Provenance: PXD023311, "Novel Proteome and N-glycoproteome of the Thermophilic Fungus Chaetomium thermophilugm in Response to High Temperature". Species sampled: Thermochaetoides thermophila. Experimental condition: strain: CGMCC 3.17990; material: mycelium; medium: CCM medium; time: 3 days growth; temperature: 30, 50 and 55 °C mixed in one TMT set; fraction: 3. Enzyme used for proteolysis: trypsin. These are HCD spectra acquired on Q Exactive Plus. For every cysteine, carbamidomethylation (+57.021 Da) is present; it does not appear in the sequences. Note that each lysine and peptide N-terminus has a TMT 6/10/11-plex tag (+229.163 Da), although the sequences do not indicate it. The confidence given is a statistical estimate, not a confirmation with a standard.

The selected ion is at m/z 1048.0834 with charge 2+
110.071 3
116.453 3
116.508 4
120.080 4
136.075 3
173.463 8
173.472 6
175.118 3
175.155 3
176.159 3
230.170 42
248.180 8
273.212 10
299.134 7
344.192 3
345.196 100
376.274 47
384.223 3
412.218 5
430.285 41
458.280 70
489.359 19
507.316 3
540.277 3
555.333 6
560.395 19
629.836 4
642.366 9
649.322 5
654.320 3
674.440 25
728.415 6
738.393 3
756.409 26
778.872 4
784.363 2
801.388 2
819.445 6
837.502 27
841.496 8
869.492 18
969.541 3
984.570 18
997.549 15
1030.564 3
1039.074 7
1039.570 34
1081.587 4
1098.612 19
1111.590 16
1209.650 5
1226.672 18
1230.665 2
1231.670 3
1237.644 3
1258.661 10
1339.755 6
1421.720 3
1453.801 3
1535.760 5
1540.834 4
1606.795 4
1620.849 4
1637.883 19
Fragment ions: 376.274 is y1 +K, 489.359 is y2 +L, 560.395 is y3 +A, 674.440 is y4 +N, 837.502 is y5 +Y, 984.570 is y6 +F, 1098.612 is y7 +N, 1226.672 is y8 +Q, 1339.755 is y9 +I, 1453.801 is y10 +N, 1540.834 is y11 +S, 1637.883 is y12 +P, 819.445 is y12++, 345.196 is b1 +D, 458.280 is b2 +I, 555.333 is b3 +P, 642.366 is b4 +S, 756.409 is b5 +N, 869.492 is b6 +I, 997.549 is b7 +Q, 1111.590 is b8 +N, 1258.661 is b9 +F, 1421.720 is b10 +Y, 1535.760 is b11 +N, 1606.795 is b12 +A, 1081.587 is y7-NH3, 1209.650 is y8-NH3, 1620.849 is y12-NH3, 738.393 is b5-H2O, 430.285 is a2, 728.415 is a5, 841.496 is a6, 1230.665 is a9, 1039.074 is precursor-H2O++, 1039.570 is precursor-NH3++, 299.134 is internal PSN, 412.218 is internal IPSN, 540.277 is internal PSNIQ, 654.320 is internal PSNIQN, 120.080 is imm F, 136.075 is imm Y, 230.170 is cleaved tag, 1231.670 is a9 isotope
Best hit: DIPSNIQNFYNALK
Certainty: 99%
Mods: only the fixed ones
Mass error: +0.3 ppm
Cleavages seen: 13 of 13
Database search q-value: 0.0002
From protein: Endo-chitosanase (CTHT_0036340, G0S7C3)
Measured neutral mass: 2094.152 Da
Residues the ladder does not order: none